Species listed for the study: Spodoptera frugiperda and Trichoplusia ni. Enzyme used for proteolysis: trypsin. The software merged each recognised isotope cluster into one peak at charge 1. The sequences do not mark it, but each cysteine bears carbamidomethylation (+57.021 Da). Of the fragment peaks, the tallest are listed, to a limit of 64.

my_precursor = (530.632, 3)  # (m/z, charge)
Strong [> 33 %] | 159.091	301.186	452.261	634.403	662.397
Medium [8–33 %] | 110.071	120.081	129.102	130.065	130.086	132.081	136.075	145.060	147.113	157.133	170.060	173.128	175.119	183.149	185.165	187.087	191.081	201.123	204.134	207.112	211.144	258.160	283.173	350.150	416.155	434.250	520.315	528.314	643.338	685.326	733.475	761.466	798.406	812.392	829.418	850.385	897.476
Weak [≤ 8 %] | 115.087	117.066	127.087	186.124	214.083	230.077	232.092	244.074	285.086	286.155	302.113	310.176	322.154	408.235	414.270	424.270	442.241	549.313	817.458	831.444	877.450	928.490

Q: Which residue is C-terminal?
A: Lysine, i.e. K.

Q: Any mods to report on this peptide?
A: The answer is no.

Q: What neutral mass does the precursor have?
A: (m/z − 1.00728) × 3 = 1588.874 Da.

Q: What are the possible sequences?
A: RPPTPLVWDNLPGK
ID confidence: very high

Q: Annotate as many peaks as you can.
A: 129.102 (y1-H2O+); 130.086 (y1-NH3+); 147.113 (y1+); 159.091 (Imm-W); 183.149 (int PL-CO); 186.124 (y2-H2O+); 204.134 (y2+); 211.144 (int PL); 230.077 (int DN); 258.160 (int VW-CO); 286.155 (int VW); 301.186 (y3+); 302.113 (int WD); 414.270 (y4+); 416.155 (int WDN); 434.250 (b4-H2O+); 452.261 (b4+); 528.314 (y5+); 549.313 (b5+); 634.403 (a6+); 643.338 (y6+); 662.397 (b6+); 733.475 (a7+); 761.466 (b7+); 812.392 (y7-NH3+); 829.418 (y7+); 928.490 (y8+)